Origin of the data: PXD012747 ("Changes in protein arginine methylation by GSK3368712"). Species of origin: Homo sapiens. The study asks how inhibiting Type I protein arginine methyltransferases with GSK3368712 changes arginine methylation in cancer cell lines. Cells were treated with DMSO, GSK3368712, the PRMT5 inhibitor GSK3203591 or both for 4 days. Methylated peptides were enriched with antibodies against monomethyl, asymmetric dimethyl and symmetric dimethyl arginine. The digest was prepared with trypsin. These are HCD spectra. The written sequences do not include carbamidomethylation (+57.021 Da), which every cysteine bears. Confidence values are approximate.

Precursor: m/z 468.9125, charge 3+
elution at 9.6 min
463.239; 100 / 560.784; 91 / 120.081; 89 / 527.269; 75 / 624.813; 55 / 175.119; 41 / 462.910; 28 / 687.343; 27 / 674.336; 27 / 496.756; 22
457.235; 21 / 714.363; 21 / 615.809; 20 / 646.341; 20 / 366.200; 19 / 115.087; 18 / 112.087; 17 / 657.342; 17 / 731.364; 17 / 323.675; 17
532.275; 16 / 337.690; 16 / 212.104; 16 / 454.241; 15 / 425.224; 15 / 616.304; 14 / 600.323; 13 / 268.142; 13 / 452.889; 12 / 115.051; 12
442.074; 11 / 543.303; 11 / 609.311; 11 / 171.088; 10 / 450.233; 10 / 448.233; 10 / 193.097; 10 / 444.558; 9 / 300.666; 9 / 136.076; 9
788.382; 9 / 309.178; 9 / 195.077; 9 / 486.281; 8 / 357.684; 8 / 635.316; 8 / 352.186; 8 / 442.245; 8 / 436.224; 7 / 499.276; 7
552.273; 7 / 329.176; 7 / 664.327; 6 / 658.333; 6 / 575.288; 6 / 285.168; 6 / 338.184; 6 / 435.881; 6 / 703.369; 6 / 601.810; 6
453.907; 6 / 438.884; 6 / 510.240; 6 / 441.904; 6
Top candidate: NR(+14.02)GAGGFGGGGGTR(+14.02)R
Assignment confidence: 0.90
Calculated monoisotopic mass: 1403.7130 Da; Mass error: +1.9 ppm; Matched intensity: 67%; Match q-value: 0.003; Organism: Homo sapiens
Ions assigned:
| m/z | ion |
|---|---|
| 175.119 | y1 |
| 309.178 | y6++ |
| 337.690 | y7++ |
| 366.200 | y8++ |
| 496.756 | y11++ |
| 532.275 | y12++ |
| 560.784 | y13++ |
| 285.168 | b2 |
| 527.269 | b6 |
| 674.336 | b7 |
| 731.364 | b8 |
| 788.382 | b9 |
| 615.809 | b14++ |
| 486.281 | y4-NH3 |
| 543.303 | y5-NH3 |
| 600.323 | y6-NH3 |
| 300.666 | y6-NH3++ |
| 657.342 | y7-NH3 |
| 329.176 | y7-NH3++ |
| 714.363 | y8-NH3 |
| 357.684 | y8-NH3++ |
| 552.273 | y13-NH3++ |
| 268.142 | b2-NH3 |
| 510.240 | b6-NH3 |
| 499.276 | a6 |
| 646.341 | a7 |
| 703.369 | a8 |
| 462.910 | prec-H2O+++ |
| 463.239 | prec-NH3+++ |
| 115.051 | internal GG |
| 112.087 | R-NH3 immonium |
| 120.081 | F immonium |